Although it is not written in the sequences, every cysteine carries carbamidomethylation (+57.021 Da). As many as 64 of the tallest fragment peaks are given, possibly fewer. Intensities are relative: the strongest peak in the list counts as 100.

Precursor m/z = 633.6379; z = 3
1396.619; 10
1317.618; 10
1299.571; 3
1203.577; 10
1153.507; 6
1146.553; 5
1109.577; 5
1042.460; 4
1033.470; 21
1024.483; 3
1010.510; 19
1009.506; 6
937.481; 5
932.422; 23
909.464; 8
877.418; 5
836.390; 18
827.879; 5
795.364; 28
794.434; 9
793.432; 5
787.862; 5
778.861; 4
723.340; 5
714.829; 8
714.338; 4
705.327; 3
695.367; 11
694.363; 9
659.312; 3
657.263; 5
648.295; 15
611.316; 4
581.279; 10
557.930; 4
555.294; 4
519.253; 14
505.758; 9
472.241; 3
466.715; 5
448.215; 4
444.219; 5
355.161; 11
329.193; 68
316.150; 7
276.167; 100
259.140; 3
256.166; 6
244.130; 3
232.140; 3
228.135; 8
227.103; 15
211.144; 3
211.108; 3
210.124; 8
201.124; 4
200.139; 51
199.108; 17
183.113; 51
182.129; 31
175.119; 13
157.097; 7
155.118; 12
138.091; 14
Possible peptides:
1. QVPEQNGLTHFEAGDTR	99%
Modifications: none
Molecular formula: C80H123N25O29
Monoisotopic mass: 1897.8919 Da
Bonds covered: 14 of 16
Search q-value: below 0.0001
From protein: Photosystem I reaction center subunit V, chloroplastic (KK1_014312, A0A151SVR3)
Taxon: Cajanus cajan
Precursor neutral mass: 1897.892 Da
Order not shown by the fragments: Q1-V2, G14-D15
Peak annotations:
y(1) 175.119
internal PE-CO 199.108
a(2) 200.139
b(2)-H2O 210.124
b(2)-NH3 211.108
internal PE 227.103
b(2) 228.135
y(2)-NH3 259.140
y(2) 276.167
internal PEQ 355.161
y(4) 448.215
y(8)++ 466.715
y(5) 519.253
y(15)+++ 557.930
y(6) 648.295
y(12)++ 659.312
y(13)-H2O++ 714.338
y(13)-NH3++ 714.829
y(13)++ 723.340
y(14)-H2O++ 778.861
y(14)++ 787.862
y(7) 795.364
y(15)-NH3++ 827.879
y(15)++ 836.390
y(16)-NH3++ 877.418
y(8) 932.422
y(9) 1033.470
y(10) 1146.553
y(11) 1203.577
y(12) 1317.618

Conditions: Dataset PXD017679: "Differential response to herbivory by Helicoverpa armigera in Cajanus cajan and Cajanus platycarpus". The material is from Cajanus cajan. Sample conditions: material: leaf. Digestion: trypsin. Acquisition was done on Q Exactive HF.